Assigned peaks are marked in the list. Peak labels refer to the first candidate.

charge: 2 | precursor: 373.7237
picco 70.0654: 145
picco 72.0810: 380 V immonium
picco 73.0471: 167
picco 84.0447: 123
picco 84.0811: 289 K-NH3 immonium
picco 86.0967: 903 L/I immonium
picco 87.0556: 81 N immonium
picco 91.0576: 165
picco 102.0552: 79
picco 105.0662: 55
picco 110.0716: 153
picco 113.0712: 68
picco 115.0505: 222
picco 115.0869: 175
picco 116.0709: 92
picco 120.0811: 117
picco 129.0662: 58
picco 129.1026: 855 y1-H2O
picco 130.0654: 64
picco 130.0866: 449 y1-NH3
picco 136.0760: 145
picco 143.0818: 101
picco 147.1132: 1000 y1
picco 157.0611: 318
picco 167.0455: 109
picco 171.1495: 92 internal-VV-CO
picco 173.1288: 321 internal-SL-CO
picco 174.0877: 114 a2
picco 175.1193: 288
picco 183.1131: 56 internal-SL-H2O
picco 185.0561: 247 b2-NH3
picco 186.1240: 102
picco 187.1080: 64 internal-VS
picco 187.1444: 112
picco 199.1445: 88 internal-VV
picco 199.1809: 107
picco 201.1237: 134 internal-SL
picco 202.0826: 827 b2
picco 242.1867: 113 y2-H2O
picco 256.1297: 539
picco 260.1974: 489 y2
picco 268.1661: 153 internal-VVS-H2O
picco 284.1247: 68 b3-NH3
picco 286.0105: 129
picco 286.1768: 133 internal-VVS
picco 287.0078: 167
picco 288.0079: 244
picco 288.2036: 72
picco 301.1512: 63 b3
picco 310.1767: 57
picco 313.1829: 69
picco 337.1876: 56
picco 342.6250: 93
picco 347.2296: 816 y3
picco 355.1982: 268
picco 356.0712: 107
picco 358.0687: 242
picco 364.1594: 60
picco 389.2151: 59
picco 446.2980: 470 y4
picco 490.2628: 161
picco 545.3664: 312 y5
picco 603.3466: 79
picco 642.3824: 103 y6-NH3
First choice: SNVVSLK, almost certain, 99%
Calculated monoisotopic mass: 745.4334 Da
Intensity explained: 62%
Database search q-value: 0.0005
Source protein: Nucleolar complex protein 3 homolog (NOC3L, Q8WTT2)
Location: 327-333
Observed mass: 745.433 Da

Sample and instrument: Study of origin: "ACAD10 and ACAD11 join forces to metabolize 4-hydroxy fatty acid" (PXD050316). This one is from Homo sapiens. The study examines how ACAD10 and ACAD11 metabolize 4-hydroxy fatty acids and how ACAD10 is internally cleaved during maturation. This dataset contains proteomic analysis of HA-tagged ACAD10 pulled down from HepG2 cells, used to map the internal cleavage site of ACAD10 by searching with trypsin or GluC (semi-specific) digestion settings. Sample conditions: material: cell lysate affinity pull-down; extract: anti-HA pull-down. The digestion used trypsin. Acquired on Orbitrap Fusion Lumos with HCD.